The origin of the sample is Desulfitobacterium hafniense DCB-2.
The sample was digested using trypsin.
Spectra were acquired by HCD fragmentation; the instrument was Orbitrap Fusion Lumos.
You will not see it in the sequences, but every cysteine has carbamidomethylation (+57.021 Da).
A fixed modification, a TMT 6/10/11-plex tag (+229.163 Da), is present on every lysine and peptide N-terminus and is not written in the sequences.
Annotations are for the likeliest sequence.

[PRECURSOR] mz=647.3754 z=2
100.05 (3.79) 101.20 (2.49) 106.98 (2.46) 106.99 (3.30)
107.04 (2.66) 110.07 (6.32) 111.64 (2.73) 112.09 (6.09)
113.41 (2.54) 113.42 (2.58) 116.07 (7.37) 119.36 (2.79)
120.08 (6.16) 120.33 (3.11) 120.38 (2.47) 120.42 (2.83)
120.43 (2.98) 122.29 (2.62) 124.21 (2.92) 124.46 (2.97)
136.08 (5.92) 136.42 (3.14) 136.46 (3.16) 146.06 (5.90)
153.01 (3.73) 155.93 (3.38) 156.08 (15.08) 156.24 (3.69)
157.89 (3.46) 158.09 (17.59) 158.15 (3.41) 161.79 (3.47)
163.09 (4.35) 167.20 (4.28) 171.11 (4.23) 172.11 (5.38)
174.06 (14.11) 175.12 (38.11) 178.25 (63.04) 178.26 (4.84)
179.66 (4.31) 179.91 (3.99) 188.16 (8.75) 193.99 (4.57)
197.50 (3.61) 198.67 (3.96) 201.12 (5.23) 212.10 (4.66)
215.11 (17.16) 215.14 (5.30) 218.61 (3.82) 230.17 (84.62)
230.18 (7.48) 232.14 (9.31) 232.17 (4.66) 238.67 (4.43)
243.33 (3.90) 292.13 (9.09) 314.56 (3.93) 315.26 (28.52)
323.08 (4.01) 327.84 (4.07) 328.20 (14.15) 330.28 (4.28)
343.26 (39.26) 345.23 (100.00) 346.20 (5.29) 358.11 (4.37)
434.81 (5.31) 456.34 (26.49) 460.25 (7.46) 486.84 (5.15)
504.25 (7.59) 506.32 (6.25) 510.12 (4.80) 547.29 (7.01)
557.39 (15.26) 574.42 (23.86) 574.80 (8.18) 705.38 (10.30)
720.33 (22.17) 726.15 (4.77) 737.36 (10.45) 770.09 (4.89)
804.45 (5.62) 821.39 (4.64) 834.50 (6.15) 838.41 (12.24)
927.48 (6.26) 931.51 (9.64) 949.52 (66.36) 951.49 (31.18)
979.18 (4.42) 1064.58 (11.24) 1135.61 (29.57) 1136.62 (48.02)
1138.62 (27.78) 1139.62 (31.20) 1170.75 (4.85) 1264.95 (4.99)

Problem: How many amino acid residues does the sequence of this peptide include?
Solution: Residues: 9.

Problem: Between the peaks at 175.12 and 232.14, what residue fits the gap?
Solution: The observed gap, 57.02, agrees with the residue mass of glycine (G), 57.02.

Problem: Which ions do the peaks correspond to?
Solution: y1+ 175.12, y2+ 232.14, y3+ 345.23, y4+ 460.25, y5+ 547.29, y6+ 737.36, y7+ 838.41, y8+ 951.49, b1+ 343.26, b2+ 456.34, b3+ 557.39, b5+ 834.50, b6+ 949.52, y1-NH3+ 158.09, y2-NH3+ 215.11, y3-NH3+ 328.20, y6-NH3+ 720.33, y7-NH3+ 821.39, b6-H2O+ 931.51, a1+ 315.26, internal LG 171.11, internal LT 215.14, internal TW[Trp->Kynurenin] 292.13, imm. R-NH3 112.09, intact tag 230.17

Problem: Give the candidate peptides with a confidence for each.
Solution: ILTW[Trp->Kynurenin]SDLGR (probable)

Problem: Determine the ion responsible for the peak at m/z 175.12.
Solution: m/z 175.12 is y1+: the last residue (R), charge 1+.